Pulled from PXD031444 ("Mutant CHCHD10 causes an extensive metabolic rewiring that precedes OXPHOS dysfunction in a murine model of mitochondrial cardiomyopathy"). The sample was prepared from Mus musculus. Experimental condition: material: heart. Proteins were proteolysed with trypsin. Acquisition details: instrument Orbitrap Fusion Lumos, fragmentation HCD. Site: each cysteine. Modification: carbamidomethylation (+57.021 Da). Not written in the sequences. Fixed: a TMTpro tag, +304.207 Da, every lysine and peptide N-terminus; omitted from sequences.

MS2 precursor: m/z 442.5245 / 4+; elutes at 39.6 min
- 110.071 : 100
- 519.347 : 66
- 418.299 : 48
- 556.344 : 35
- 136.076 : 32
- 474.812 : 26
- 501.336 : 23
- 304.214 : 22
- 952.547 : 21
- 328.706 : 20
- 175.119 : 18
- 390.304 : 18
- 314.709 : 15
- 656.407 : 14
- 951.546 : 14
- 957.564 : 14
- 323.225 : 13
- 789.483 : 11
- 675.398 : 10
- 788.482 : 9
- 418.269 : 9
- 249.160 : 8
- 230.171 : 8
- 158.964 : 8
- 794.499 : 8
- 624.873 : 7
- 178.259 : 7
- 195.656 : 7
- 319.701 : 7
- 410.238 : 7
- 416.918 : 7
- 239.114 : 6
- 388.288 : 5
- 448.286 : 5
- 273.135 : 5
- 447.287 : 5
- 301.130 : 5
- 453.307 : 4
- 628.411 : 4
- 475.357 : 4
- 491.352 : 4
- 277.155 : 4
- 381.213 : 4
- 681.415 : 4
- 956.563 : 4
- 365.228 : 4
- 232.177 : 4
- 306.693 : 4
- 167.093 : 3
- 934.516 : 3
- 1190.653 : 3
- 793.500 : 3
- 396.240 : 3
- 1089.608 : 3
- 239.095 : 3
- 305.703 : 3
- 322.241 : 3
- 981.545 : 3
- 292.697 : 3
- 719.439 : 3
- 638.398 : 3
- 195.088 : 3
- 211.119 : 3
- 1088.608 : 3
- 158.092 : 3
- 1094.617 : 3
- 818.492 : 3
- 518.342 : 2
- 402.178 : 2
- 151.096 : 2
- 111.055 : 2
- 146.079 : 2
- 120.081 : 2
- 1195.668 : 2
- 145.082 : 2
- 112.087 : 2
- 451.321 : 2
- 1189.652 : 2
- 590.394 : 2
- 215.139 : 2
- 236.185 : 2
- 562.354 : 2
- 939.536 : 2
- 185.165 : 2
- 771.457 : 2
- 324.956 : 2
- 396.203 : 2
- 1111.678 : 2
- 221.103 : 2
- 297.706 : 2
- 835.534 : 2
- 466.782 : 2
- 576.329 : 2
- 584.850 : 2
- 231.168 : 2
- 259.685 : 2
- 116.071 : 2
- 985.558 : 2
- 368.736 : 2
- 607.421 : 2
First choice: ITHYIVEKR
Certainty: near certain
Could also be: n/a
PTMs: only the fixed ones
Formula: C69[13C]14H137N17[15N]4O20
Precursor mass error: -0.6 ppm
Share of listed intensity explained: 66%
Backbone bonds with an ion: 8 of 8
Protein match: Titin (Ttn, A2ASS6)
Protein positions: 28787-28795
Protein's organism: Mus musculus
Residues the ladder does not order: none
Assignments: immonium H at 110.071 | immonium R-NH3 at 112.087 | immonium Y at 136.076 | y1-NH3+ at 158.092 | y1+ at 175.119 | internal-TH-CO at 211.119 | internal-TH-H2O at 221.103 | internal-TH at 239.114 | internal-YI-CO at 249.160 | internal-HY-CO at 273.135 | internal-YI at 277.155 | internal-HY at 301.130 | y2++ at 304.214 | b3-H2O++ at 319.701 | b3++ at 328.706 | y3++ at 368.736 | a1+ at 390.304 | internal-THY at 402.178 | b4++ at 410.238 | y7+++ at 416.918 | y4++ at 418.269 | b1+ at 418.299 | b5++ at 466.782 | y5++ at 474.812 | a2+ at 491.352 | b2-H2O+ at 501.336 | b2+ at 519.347 | y6++ at 556.344 | internal-EK at 562.354 | y2-NH3+ at 590.394 | y2+ at 607.421 | y7++ at 624.873 | a3+ at 628.411 | b3-H2O+ at 638.398 | b3+ at 656.407 | y8++ at 675.398 | y3-NH3+ at 719.439 | y4+ at 835.534 | y6+ at 1111.678